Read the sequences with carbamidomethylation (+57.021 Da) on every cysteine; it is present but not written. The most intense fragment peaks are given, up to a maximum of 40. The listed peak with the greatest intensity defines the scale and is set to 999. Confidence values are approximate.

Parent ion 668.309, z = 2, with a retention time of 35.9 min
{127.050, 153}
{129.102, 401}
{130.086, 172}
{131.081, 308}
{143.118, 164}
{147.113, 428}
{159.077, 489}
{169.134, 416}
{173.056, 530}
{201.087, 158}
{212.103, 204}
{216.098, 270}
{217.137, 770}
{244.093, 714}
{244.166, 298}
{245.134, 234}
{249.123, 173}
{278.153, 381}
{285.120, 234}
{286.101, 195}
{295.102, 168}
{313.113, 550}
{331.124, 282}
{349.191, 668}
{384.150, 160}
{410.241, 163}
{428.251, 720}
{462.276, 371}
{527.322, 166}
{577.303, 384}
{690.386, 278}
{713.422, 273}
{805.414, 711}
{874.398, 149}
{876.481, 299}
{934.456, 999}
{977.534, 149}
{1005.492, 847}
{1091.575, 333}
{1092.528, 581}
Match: GDASAEDIDIAMK
Conf.: 0.99
Next best: none close
Share of listed intensity explained: 65%
Bond coverage: 11 of 12
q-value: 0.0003
Protein match: 3-hydroxyacyl-CoA dehydrogenase (PSYICH_LOCUS2114, A0A9P0CJ37)
Measured neutral mass: 1334.603 Da
Fragment assignments:
| m/z | ion |
|---|---|
| 129.102 | y1-H2O |
| 130.086 | y1-NH3 |
| 131.081 | int(AS-CO) |
| 147.113 | y1 |
| 159.077 | int(AS) |
| 173.056 | b2 |
| 201.087 | int(AE) |
| 216.098 | a3 |
| 244.093 | b3 |
| 278.153 | y2 |
| 313.113 | b4-H2O |
| 331.124 | b4 |
| 349.191 | y3 |
| 384.150 | b5-H2O |
| 462.276 | y4 |
| 577.303 | y5 |
| 690.386 | y6 |
| 805.414 | y7 |
| 934.456 | y8 |
| 1005.492 | y9 |
| 1092.528 | y10 |
Probably co-isolated: IMNTYSVVPSPK (2+), giving y2 244.166, y4 428.251, y5 527.322, y7 713.422, y8 876.481, y9 977.534, y10 1091.575

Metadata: The sample was sourced from Psylliodes chrysocephalus. Experimental condition: material: whole body, adult females (pool of 4). The digestion used trypsin. Precursors were fragmented using HCD; instrument: Q Exactive.